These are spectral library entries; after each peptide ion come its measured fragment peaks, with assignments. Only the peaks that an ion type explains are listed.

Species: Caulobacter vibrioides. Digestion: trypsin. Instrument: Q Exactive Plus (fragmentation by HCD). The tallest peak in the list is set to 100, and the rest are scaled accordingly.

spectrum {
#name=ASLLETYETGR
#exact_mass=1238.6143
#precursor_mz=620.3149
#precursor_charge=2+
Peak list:
- 86.097 | 100.00 "imm L/I"
- 102.055 | 2.99 "imm E"
- 131.081 | 3.86 "a2"
- 136.076 | 3.91 "imm Y"
- 159.076 | 8.39 "b2"
- 173.128 | 4.17 "internal SL-CO"
- 175.119 | 9.47 "y1"
- 199.180 | 10.04 "internal LL-CO"
- 201.123 | 7.07 "internal SL"
- 215.139 | 6.87 "internal LE-CO"
- 227.174 | 3.37 "internal LL"
- 232.141 | 3.55 "y2"
- 243.133 | 3.36 "internal LE"
- 244.166 | 2.60 "a3"
- 254.150 | 53.17 "b3-H2O"
- 272.160 | 24.37 "b3"
- 333.188 | 11.36 "y3"
- 462.228 | 9.69 "y4"
- 625.297 | 13.33 "y5"
- 726.341 | 46.22 "y6"
- 837.375 | 13.67 "y7-H2O"
- 855.384 | 61.91 "y7"
- 968.465 | 31.64 "y8"
}
Match confidence: high, 99%

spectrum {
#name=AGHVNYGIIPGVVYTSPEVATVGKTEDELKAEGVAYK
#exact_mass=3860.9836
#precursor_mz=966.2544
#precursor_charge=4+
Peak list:
- 266.125 | 10.98 "b3"
- 337.199 | 3.73 "a4"
- 353.218 | 26.59 "internal PGVV"
- 365.193 | 9.58 "b4"
- 381.212 | 7.48 "y3"
- 397.209 | 3.57 "internal PEVA"
- 463.245 | 3.98 "b9++"
- 479.234 | 9.37 "b5"
- 516.281 | 7.75 "internal PGVVY"
- 537.305 | 7.03 "y5"
- 540.284 | 10.71 "b11++"
- 589.819 | 10.68 "b12++"
- 590.320 | 10.76 "b12++ isotope"
- 639.355 | 8.20 "b13++"
- 642.300 | 12.60 "b6"
- 666.339 | 3.96 "y6"
- 699.317 | 15.77 "b7"
- 737.382 | 11.13 "y7"
- 745.389 | 8.22 "y21+++"
- 745.727 | 13.70 "y21+++ isotope"
- 795.381 | 3.49 "b8-NH3"
- 812.403 | 59.67 "b8"
- 819.417 | 3.24 "y15++"
- 819.922 | 4.05 "y15++ isotope"
- 865.477 | 4.17 "y8"
- 897.489 | 6.40 "a9"
- 908.465 | 8.20 "b9-NH3"
- 919.481 | 3.75 "y17++"
- 925.488 | 100.00 "b9"
- 954.991 | 8.61 "y18++"
- 979.841 | 7.73 "y28+++"
- 980.184 | 16.02 "y28+++ isotope"
- 1004.533 | 3.84 "y19++"
- 1079.573 | 13.06 "b11"
- 1107.600 | 7.87 "y10"
- 1108.573 | 7.56 "y21-H2O++"
- 1117.578 | 62.11 "y21++"
- 1161.103 | 22.94 "y22++"
- 1161.593 | 35.91 "b12-NH3"
- 1178.638 | 20.23 "b12"
- 1211.624 | 32.96 "y23++"
- 1222.628 | 3.68 "y11"
- 1277.697 | 15.49 "b13"
- 1284.144 | 6.16 "y24-H2O++"
- 1293.165 | 23.79 "y24++"
- 1334.190 | 3.78 "y25-NH3++"
- 1342.695 | 18.19 "y25++"
- 1420.736 | 3.65 "y27++"
- 1452.711 | 6.67 "y13"
- 1469.273 | 14.45 "y28++"
- 1637.837 | 15.43 "y15"
- 1837.957 | 3.85 "y17"
}
Match confidence: high, 99%

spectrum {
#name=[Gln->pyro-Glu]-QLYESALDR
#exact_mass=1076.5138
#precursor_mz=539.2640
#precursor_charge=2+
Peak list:
- 86.097 | 52.49 "imm L/I"
- 102.055 | 5.95 "imm E"
- 136.076 | 100.00 "imm Y"
- 175.119 | 25.83 "y1"
- 185.128 | 6.04 "internal AL"
- 197.129 | 7.31 "a2"
- 265.117 | 5.17 "internal YE-CO"
- 290.147 | 6.29 "y2"
- 293.112 | 8.83 "internal YE"
- 403.228 | 5.04 "y3"
- 474.271 | 6.65 "y4"
- 561.299 | 35.45 "y5"
- 690.342 | 19.41 "y6"
}
Match confidence: high, 99%

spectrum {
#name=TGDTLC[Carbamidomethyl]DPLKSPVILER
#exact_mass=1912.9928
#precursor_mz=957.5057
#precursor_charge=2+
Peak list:
- 175.119 | 22.73 "y1"
- 187.144 | 2.21 "internal TL-CO"
- 197.129 | 1.72 "internal PV"
- 211.144 | 1.75 "internal PL"
- 215.139 | 5.42 "internal TL"
- 217.082 | 1.91 "internal DT"
- 256.093 | 1.67 "b3-H2O"
- 274.102 | 9.56 "b3"
- 276.065 | 5.16 "internal C[Carbamidomethyl]D"
- 304.162 | 5.89 "y2"
- 339.239 | 6.36 "internal PLK"
- 357.139 | 13.31 "b4-H2O"
- 375.150 | 17.96 "b4"
- 389.147 | 4.20 "internal LC[Carbamidomethyl]D"
- 417.246 | 10.14 "y3"
- 460.241 | 8.10 "a5"
- 470.224 | 13.64 "b5-H2O"
- 488.235 | 12.84 "b5"
- 490.193 | 2.12 "internal DTLC[Carbamidomethyl]"
- 530.329 | 4.64 "y4"
- 576.361 | 10.02 "y10++"
- 630.254 | 1.98 "b6-H2O"
- 633.876 | 2.44 "y11++"
- 648.265 | 3.94 "b6"
- 713.889 | 18.64 "y12++"
- 726.450 | 28.14 "y6"
- 745.282 | 7.38 "b7-H2O"
- 763.292 | 24.74 "b7"
- 770.429 | 10.80 "y13++"
- 813.483 | 41.40 "y7"
- 820.955 | 32.82 "y14++"
- 878.466 | 7.56 "y15++"
- 906.980 | 5.38 "y16++"
- 941.580 | 15.53 "y8"
- 948.493 | 15.80 "prec-H2O++"
- 973.428 | 4.29 "b9"
- 1054.671 | 6.94 "y9"
- 1101.529 | 4.97 "b10"
- 1151.713 | 100.00 "y10"
- 1188.558 | 6.06 "b11"
- 1248.723 | 1.86 "y11-H2O"
- 1266.740 | 22.87 "y11"
- 1384.666 | 4.82 "b13"
- 1409.734 | 1.64 "y12-NH3"
- 1426.773 | 26.80 "y12"
- 1497.761 | 3.96 "b14"
- 1539.867 | 4.00 "y13"
- 1739.887 | 2.34 "b16"
}
Match confidence: high, 99%

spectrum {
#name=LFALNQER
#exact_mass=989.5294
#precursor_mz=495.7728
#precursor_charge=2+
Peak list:
- 84.045 | 2.99 "imm E-H2O"
- 86.097 | 100.00 "imm L/I"
- 102.055 | 3.75 "imm E"
- 120.081 | 39.06 "imm F"
- 157.134 | 5.83 "internal AL-CO"
- 175.119 | 15.56 "y1"
- 185.129 | 2.46 "internal AL"
- 233.165 | 31.03 "a2"
- 261.160 | 12.94 "b2"
- 332.196 | 2.36 "b3"
- 546.259 | 9.52 "y4"
- 659.345 | 9.15 "y5"
- 730.383 | 34.55 "y6"
- 877.457 | 14.03 "y7"
}
Match confidence: high, 99%

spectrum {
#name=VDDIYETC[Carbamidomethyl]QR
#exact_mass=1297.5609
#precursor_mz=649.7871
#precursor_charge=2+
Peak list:
- 136.076 | 7.54 "imm Y"
- 175.119 | 4.03 "y1"
- 187.107 | 17.05 "a2"
- 201.123 | 25.02 "internal DI-CO"
- 215.103 | 26.32 "b2"
- 229.118 | 6.50 "internal DI"
- 330.129 | 94.58 "b3"
- 344.147 | 4.91 "internal DDI"
- 463.204 | 6.71 "y3"
- 564.254 | 29.49 "y4"
- 693.297 | 43.99 "y5"
- 838.358 | 4.88 "y6-H2O"
- 856.362 | 100.00 "y6"
- 969.442 | 17.83 "y7"
- 1084.476 | 22.94 "y8"
- 1199.492 | 16.02 "y9"
}
Match confidence: high, 99%